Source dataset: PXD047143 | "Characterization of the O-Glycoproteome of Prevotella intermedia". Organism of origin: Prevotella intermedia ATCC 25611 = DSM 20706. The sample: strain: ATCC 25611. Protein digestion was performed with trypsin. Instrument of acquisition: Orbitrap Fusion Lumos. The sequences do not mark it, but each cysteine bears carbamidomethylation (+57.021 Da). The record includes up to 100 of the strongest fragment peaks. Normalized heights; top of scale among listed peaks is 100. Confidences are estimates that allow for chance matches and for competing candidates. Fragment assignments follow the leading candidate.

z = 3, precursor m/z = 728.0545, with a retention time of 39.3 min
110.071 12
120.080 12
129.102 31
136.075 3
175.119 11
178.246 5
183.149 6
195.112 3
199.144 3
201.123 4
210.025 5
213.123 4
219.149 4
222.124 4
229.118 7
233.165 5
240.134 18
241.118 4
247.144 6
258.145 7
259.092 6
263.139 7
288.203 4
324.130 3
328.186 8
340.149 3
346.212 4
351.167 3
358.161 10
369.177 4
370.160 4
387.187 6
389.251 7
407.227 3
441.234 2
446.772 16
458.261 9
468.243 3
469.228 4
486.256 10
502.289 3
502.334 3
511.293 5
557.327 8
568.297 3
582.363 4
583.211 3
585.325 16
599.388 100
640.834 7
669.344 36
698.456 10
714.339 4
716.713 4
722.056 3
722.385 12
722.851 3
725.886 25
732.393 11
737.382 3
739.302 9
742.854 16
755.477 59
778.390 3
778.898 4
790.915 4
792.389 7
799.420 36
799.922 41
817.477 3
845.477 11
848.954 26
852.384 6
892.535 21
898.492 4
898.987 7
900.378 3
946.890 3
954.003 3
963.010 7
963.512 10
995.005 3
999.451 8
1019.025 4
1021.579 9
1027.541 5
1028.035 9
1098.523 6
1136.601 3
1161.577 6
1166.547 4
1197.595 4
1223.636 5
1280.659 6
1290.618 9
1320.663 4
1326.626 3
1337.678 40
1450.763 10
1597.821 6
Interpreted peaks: Imm-H 110.071, Imm-F 120.080, y1 175.119, VV internal 199.144, EV-CO internal 201.123, VF-CO internal 219.149, EV internal 229.118, b2-H2O 240.134, b2-NH3 241.118, VF internal 247.144, b2 258.145, EE internal 259.092, y2 288.203, EHG internal 324.130, EVV internal 328.186, EEV-H2O internal 340.149, VVF internal 346.212, EEV internal 358.161, b3-H2O 369.177, b3-NH3 370.160, b3 387.187, y3 389.251, y8++ 446.772, a4 458.261, b4-H2O 468.243, b4-NH3 469.228, b4 486.256, y9-H2O++ 502.289, y4 502.334, y9++ 511.293, a5 557.327, b5-NH3 568.297, y5-NH3 582.363, b5 585.325, y5 599.388, y12++ 640.834, y13++ 669.344, y6 698.456, b13++ 714.339, parent-H2O+++ 722.056, parent-NH3+++ 722.385, y14++ 725.886, b6 732.393, b14++ 742.854, y7 755.477, b15++ 792.389, y15++ 799.420, y15++ M+1 799.922, a7 817.477, b7 845.477, y16++ 848.954, y8 892.535, y17++ 898.492, y17++ M+1 898.987, y18-H2O++ 954.003, y18++ 963.010, y18++ M+1 963.512, y19-NH3++ 1019.025, y9 1021.579, y10 1136.601, b11 1161.577, y11 1223.636, y12 1280.659, b12 1290.618, y13-NH3 1320.663, y13 1337.678, y14 1450.763, y15 1597.821
Leading candidate: KEEVVFIGGSDEHGVPITLR
Probability correct: 99%
Formula: C97H156N26O31
Calculated monoisotopic mass: 2181.1430 Da
Matched intensity: 83%
Cleavages seen: 18 of 19
Protein match: Methionine--tRNA ligase (metG, A0A2M8TIC0)
Location: 45-64
Protein's organism: Prevotella intermedia
Observed mass: 2181.142 Da